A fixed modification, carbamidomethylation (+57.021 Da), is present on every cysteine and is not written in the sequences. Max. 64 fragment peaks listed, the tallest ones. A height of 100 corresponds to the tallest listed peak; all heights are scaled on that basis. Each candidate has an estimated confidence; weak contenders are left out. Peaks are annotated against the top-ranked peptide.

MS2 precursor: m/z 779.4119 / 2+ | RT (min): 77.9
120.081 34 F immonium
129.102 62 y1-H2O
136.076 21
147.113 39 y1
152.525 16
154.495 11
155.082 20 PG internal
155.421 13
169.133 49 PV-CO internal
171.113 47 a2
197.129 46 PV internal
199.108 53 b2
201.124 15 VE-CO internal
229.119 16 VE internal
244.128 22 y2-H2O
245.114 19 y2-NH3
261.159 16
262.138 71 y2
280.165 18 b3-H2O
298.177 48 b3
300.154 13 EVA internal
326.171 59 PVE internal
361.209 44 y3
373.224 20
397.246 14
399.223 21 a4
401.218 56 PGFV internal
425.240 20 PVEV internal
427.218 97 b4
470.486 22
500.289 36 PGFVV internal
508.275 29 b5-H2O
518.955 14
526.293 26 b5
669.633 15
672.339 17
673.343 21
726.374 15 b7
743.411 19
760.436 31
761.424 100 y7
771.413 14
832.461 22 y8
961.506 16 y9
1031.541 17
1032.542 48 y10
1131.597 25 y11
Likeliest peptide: TPVEVAEAPGFVVN(+0.98)K (very high, 98%)
Calculated monoisotopic mass: 1556.8086 Da; Precursor mass error: +0.4 ppm; Matched intensity: 81%; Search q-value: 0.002; Neutral mass: 1556.809 Da; Order not shown by the fragments: T1-P2, P9-V12

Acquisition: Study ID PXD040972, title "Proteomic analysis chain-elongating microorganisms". Sample details: organism: Clostridium kluyveri-dominated enrichment culture; material: cell pellet; medium: mineral medium. Proteins were subjected to digestion with trypsin. Spectra were acquired by HCD fragmentation; the instrument was Q Exactive.